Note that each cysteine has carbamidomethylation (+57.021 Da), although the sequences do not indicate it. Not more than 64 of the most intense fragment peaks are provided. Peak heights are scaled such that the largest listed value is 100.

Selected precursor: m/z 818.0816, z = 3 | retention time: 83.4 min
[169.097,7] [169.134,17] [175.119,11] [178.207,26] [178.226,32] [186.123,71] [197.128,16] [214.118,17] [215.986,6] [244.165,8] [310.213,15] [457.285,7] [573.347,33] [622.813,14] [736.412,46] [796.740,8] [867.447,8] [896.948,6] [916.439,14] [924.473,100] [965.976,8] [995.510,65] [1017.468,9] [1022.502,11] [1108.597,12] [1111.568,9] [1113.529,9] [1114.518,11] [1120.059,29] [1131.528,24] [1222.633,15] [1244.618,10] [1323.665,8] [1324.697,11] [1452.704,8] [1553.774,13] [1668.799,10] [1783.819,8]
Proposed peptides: {"NVPVLFNDTETNLAGMYGK(+114.04)VR": "99%"}
Cleavages seen: 11 of 20; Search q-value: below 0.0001; Taxon: Homo sapiens; Observed mass: 2451.223 Da; Stretches of unproven order: N1-V2, P3-N7, T9-T11, G18-V20
Peak identities:
[169.097,7] [unassigned] [169.134,17] [internal-VP-CO] [175.119,11] [y1] [178.207,26] [unassigned] [178.226,32] [unassigned] [186.123,71] [a2] [197.128,16] [internal-VP] [214.118,17] [b2] [215.986,6] [unassigned] [244.165,8] [unassigned] [310.213,15] [internal-PVL] [457.285,7] [unassigned] [573.347,33] [y4] [622.813,14] [unassigned] [736.412,46] [y5] [796.740,8] [unassigned] [867.447,8] [y6] [896.948,6] [unassigned] [916.439,14] [unassigned] [924.473,100] [y7] [965.976,8] [unassigned] [995.510,65] [y8] [1017.468,9] [unassigned] [1022.502,11] [unassigned] [1108.597,12] [y9] [1111.568,9] [unassigned] [1113.529,9] [unassigned] [1114.518,11] [unassigned] [1120.059,29] [y19^2+] [1131.528,24] [unassigned] [1222.633,15] [y10] [1244.618,10] [unassigned] [1323.665,8] [unassigned] [1324.697,11] [unassigned] [1452.704,8] [unassigned] [1553.774,13] [y13] [1668.799,10] [y14] [1783.819,8] [unassigned]

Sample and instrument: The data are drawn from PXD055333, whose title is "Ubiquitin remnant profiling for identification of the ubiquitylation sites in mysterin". Species of origin: Homo sapiens. Experimental condition: strain: HEK293T; material: cells; genotype: mysterin wild type overexpression; extract: K-ε-GG ubiquitin remnant peptide enrichment. Protease: trypsin. Note that the data were acquired on Orbitrap Fusion Lumos with HCD fragmentation.